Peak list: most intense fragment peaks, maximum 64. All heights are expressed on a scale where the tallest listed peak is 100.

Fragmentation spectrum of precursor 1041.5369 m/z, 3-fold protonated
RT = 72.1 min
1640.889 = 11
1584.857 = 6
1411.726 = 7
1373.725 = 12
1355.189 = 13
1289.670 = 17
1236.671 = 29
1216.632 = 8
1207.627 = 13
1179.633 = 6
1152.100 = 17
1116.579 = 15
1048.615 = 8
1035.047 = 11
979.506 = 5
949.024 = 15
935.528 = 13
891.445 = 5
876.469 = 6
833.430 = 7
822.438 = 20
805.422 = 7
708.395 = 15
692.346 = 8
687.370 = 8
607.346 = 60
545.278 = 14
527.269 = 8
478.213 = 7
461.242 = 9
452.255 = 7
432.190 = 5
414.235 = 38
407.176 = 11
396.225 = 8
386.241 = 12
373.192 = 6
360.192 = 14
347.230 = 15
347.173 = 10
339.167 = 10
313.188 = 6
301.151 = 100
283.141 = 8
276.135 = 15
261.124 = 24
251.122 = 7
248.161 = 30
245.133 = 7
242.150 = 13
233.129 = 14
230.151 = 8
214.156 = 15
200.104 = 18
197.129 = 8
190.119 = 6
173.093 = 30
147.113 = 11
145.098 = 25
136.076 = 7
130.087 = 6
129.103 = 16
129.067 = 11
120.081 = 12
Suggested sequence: TAQIMFQAYGDKQGPLHGMLINTPYVTK (near certain, 99%)
Neutral mass: 3121.589 Da; Order taken from the database: T1-A2, G10-D11, K12-Q13, G14-L16, G18-M19, P24-Y25
Peak labels: 120.081 is imm. F | 129.103 is y1-H2O | 130.087 is y1-NH3 | 136.076 is imm. Y | 145.098 is a2 | 147.113 is y1 | 173.093 is b2 | 200.104 is internal-AQ | 214.156 is internal-QI-CO | 230.151 is y2-H2O | 233.129 is internal-PY-CO | 242.150 is internal-QI | 245.133 is internal-IM | 248.161 is y2 | 261.124 is internal-PY | 276.135 is internal-FQ | 283.141 is b3-H2O | 301.151 is b3 | 313.188 is internal-AQI | 347.173 is internal-FQA | 347.230 is y3 | 360.192 is internal-PYV | 373.192 is internal-QIM | 386.241 is a4 | 396.225 is b4-H2O | 407.176 is internal-MFQ | 414.235 is b4 | 461.242 is internal-TPYV | 478.213 is internal-MFQA | 527.269 is b5-H2O | 545.278 is b5 | 607.346 is y5 | 687.370 is y12++ | 692.346 is b6 | 708.395 is y6 | 822.438 is y7 | 876.469 is y16-NH3++ | 891.445 is b8 | 935.528 is y8 | 949.024 is y17++ | 1035.047 is y19++ | 1048.615 is y9 | 1116.579 is y20++ | 1152.100 is y21++ | 1207.627 is y22-NH3++ | 1236.671 is y11 | 1289.670 is y23++ | 1355.189 is y24++ | 1373.725 is y12 | 1411.726 is y25++ | 1640.889 is y15

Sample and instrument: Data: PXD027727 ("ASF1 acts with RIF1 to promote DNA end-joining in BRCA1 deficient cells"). The analysed material came from Homo sapiens. Recorded for this sample: strain: HEK293T; material: cells; genotype: SFB tag knock-in at endogenous RIF1 N-terminus; treatment: bait: SFB-RIF1; extract: soluble fraction, tandem affinity purification. Enzyme: trypsin. Acquisition details: instrument Q Exactive HF, fragmentation HCD.